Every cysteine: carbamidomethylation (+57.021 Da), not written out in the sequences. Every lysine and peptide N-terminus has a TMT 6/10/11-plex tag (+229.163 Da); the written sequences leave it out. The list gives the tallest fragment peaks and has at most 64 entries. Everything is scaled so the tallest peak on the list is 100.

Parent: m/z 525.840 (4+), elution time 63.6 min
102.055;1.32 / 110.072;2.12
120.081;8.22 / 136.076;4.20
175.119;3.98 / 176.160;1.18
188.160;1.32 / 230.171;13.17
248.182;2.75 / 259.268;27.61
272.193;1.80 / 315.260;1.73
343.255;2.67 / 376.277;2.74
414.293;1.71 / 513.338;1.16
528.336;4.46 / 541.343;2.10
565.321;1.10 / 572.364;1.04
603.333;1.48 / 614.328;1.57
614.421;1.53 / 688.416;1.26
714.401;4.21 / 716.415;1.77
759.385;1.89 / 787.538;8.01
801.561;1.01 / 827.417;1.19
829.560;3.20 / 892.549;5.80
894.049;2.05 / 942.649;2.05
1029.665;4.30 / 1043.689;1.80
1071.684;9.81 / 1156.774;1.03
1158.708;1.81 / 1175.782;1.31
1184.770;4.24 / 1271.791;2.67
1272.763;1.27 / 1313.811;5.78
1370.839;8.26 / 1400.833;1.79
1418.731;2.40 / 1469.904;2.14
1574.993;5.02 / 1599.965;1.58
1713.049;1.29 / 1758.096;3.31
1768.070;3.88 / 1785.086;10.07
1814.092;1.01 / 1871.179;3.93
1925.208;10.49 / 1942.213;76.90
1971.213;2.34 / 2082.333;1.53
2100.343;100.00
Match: LKELELEGVVKR - secure
Chemical formula: C87[13C]12H173N20[15N]3O25
Theoretical neutral mass: 2099.3287 Da
Share of listed intensity explained: 47%
Cleavages seen: 10 of 11
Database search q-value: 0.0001
Protein's organism: Bacillus subtilis
Precursor neutral mass: 2099.331 Da
Order taken from the database: V10-K11
Fragment annotation: y1+ 175.119 | y5+ 787.538 | y7+ 1029.665 | y8+ 1158.708 | y9+ 1271.791 | y10+ 1400.833 | y11+ 1758.096 | b1+ 343.255 | b3+ 829.560 | b4+ 942.649 | b5+ 1071.684 | b6+ 1184.770 | b7+ 1313.811 | b8+ 1370.839 | b9+ 1469.904 | y3-NH3+ 614.421 | a1+ 315.260 | a3+ 801.561 | a5+ 1043.689 | a6+ 1156.774 | precursor+ 2100.343 | immonium E 102.055 | intact tag 230.171

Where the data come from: The sample under study is from Bacillus subtilis PY79. Digestion: trypsin. Which instrument? Orbitrap Fusion.